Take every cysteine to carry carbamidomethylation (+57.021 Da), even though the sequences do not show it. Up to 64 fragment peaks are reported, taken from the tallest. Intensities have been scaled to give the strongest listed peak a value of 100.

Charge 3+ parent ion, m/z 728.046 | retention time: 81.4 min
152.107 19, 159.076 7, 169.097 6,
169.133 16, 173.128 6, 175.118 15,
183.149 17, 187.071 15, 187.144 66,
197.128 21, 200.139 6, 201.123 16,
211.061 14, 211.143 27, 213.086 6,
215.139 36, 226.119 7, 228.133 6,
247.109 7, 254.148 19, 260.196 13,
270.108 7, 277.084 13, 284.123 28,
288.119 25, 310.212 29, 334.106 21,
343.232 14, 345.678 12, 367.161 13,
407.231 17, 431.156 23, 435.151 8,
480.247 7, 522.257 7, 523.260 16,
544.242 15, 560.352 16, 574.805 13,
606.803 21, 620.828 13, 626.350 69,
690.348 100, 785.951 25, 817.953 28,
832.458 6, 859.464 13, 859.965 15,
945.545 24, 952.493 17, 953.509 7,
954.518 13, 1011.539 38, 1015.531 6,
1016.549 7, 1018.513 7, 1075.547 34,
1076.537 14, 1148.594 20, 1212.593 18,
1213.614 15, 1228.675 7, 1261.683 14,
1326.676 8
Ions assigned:
y_2: 260.196
y_3: 407.231
y_4: 522.257
y_6: 690.348
y_6^2: 345.678
y_10: 1018.513
y_11: 1075.547
y_12: 1212.593
y_12^2: 606.803
y_16^2: 817.953
b_2: 215.139
y_3-CH4SO: 343.232
y_6-CH4SO: 626.350
y_10-CH4SO: 954.518
y_11-CH4SO: 1011.539
y_12-CH4SO: 1148.594
y_12-CH4SO^2: 574.805
y_13-CH4SO: 1261.683
y_16-CH4SO^2: 785.951
b_2-H2O: 197.128
b_3-H2O: 254.148
a_2: 187.144
internal-TGE-H2O: 270.108
internal-PAD: 284.123
internal-TGE: 288.119
internal-PLV: 310.212
internal-GEM[Oxidation]: 334.106
internal-GEM[Oxidation]P: 431.156
internal-TGEM[Oxidation]: 435.151
internal-PADM[Oxidation]I: 544.242
internal-PLVLH: 560.352
y_11+i: 1076.537
y_12+i: 1213.614
Ranking:
1) LTGEM[Oxidation]PLVLHGGTGIPADM[Oxidation]IK, probability 90%
Chemical formula: C95H160N24O30S2; Theoretical neutral mass: 2181.1174 Da; Explained intensity: 69%; Cleavages seen: 9 of 20; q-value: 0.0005; Observed mass: 2181.116 Da; Residues whose order the peaks leave open: L1-T2, G3-M5, P6-L9, G12-I15, P16-A17, I20-K21

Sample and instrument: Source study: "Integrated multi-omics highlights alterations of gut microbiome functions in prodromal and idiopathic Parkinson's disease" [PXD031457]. Conditions of this sample: organism: human gut metagenome; material: feces. Protein digestion was performed with trypsin. Instrument = Q Exactive HF.